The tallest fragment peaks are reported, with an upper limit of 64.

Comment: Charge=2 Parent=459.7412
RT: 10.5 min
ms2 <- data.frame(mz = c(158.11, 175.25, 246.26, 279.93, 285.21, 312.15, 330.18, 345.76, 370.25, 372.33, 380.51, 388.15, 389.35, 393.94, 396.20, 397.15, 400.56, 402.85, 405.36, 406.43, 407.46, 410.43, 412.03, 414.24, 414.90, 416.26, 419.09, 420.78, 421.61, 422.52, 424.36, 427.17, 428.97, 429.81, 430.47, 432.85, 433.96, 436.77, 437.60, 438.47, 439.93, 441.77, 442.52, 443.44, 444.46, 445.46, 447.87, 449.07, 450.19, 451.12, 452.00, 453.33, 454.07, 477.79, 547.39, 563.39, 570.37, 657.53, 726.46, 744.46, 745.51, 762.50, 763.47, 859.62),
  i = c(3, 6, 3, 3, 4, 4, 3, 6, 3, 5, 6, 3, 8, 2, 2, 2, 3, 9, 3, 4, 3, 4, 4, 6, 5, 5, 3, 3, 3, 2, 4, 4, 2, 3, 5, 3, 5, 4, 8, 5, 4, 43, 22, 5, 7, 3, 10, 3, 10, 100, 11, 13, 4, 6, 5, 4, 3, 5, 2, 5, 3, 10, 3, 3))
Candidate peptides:
#1 RGSAPTSSR 0.98
Mods: none
Elemental formula: C35H63N15O14
Precursor mass error: -0.0 ppm
Intensity explained: 33%
Protein match: PHD finger protein 3 (Phf3, B2RQG2)
Protein positions: 1740-1748
Observed mass: 917.468 Da
Stretches of unproven order: G2-A4
Peak labels:
* 175.25 = y_1
* 450.19 = y_4
* 547.39 = y_5
* 762.50 = y_8
* 372.33 = b_4
* 570.37 = b_6
* 657.53 = b_7
* 726.46 = b_8-H2O
* 451.12 = p-H2O(2+)
* 763.47 = y_8+i

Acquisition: Taxonomy: Mus musculus. Sample details: strain: C57BL/6; material: brain cortex. Proteins were digested with trypsin. Fragment spectra were generated by CID and measured on Orbitrap Fusion Lumos. Fragment tolerance: 0.5 m/z.